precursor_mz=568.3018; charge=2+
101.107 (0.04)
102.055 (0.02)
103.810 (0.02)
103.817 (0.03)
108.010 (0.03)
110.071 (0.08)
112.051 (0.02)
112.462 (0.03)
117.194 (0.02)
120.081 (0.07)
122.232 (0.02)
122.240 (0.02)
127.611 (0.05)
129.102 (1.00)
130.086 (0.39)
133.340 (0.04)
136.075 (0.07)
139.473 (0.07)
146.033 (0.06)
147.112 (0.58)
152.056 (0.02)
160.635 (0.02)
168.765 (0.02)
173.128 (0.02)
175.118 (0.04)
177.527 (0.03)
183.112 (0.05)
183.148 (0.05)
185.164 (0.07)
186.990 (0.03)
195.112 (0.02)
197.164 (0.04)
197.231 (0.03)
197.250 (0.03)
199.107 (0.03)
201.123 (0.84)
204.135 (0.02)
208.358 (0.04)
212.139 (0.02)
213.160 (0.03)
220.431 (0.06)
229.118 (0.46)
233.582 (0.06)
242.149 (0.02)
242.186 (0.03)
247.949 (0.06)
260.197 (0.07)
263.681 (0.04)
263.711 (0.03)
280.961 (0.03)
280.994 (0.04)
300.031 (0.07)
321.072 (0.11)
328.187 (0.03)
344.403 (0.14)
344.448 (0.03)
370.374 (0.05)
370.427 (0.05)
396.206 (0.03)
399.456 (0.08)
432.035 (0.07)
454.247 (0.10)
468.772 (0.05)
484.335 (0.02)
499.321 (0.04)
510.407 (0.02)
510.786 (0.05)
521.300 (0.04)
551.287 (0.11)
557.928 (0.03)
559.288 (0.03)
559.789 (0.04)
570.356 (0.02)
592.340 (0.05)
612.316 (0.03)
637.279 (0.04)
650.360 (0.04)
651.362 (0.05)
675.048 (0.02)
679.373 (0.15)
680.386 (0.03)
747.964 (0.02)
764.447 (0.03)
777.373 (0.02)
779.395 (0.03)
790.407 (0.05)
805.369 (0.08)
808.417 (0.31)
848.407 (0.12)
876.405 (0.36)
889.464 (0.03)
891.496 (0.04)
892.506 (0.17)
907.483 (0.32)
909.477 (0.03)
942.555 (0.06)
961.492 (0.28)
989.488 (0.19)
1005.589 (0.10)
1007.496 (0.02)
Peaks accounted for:
ion	m/z
K immonium	101.107
y1-H2O	129.102
y1-NH3	130.086
y1	147.112
int LV-CO	185.164
a2	201.123
int LV	213.160
b2	229.118
y2-H2O	242.186
y2	260.197
b3	328.187
y9 2+	454.247
y5	499.321
y10 2+	510.786
precursor-H2O 2+	559.288
precursor-NH3 2+	559.789
y6	570.356
b6	637.279
a8	777.373
y8-H2O	790.407
b8	805.369
y8	808.417
a9	848.407
b9	876.405
y9-H2O	889.464
y9	907.483
a10	961.492
b10	989.488
Sequence: DLVESAPAALK, carrying a sodium ion in place of a proton (+21.982 Da) at an undetermined site
Assignment confidence: 0.90
Precursor neutral mass: 1134.589 Da

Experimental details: A multicistronic plasmid carrying several genes relevant to a synthetic cell, forming a partial minimal genome, was expressed in the recombinant PURE cell-free system. PURE reactions (37 °C, 16 h) digested overnight with trypsin in ammonium bicarbonate; nano-LC C18 (50 cm, 105 min gradient) on Q Exactive Plus, data-dependent top-10 HCD. Conditions of this sample: material: cell-free expression reaction (PURE system); time: 16 h at 37 °C; extract: tryptic digest. The enzyme used for digestion was trypsin.